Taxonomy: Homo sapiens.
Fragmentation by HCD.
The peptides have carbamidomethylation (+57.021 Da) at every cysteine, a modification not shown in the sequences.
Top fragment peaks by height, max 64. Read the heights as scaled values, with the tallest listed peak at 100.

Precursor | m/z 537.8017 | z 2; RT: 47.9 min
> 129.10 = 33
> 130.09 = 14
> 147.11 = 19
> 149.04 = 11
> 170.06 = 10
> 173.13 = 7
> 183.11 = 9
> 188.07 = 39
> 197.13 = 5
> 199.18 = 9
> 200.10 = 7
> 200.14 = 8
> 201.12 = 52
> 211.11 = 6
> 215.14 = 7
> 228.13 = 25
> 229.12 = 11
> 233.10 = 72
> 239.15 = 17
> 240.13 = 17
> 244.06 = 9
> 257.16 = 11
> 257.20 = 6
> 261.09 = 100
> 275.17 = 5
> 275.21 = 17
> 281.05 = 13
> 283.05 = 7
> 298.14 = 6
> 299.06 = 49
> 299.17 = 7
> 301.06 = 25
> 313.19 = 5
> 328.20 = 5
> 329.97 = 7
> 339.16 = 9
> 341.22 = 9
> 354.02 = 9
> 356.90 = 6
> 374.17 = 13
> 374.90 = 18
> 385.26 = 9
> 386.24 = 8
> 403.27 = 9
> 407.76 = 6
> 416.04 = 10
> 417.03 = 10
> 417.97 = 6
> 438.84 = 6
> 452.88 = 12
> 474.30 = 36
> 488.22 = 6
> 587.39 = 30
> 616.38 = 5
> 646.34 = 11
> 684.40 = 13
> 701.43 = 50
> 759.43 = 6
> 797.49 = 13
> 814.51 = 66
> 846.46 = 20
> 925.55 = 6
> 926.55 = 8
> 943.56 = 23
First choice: MELNLAQKK (confidence 0.99)
Elemental formula: C46H83N13O14S | Precursor error: -1.4 ppm | From protein: Prefoldin subunit 3 (VBP1, P61758) | Location: 63-71 | Measured neutral mass: 1073.589 Da
Annotated peaks: [(147.11, "y1"), (275.21, "y2"), (403.27, "y3"), (474.30, "y4"), (587.39, "y5"), (701.43, "y6"), (814.51, "y7"), (407.76, "y7++"), (943.56, "y8"), (261.09, "b2"), (374.17, "b3"), (488.22, "b4"), (129.10, "y1-H2O"), (130.09, "y1-NH3"), (257.20, "y2-H2O"), (385.26, "y3-H2O"), (386.24, "y3-NH3"), (684.40, "y6-NH3"), (797.49, "y7-NH3"), (925.55, "y8-H2O"), (233.10, "a2"), (200.10, "int AQ"), (200.14, "int LN-CO"), (228.13, "int LN"), (257.16, "int QK"), (299.17, "int NLA"), (313.19, "int LAQ"), (328.20, "int AQK"), (341.22, "int LNL")]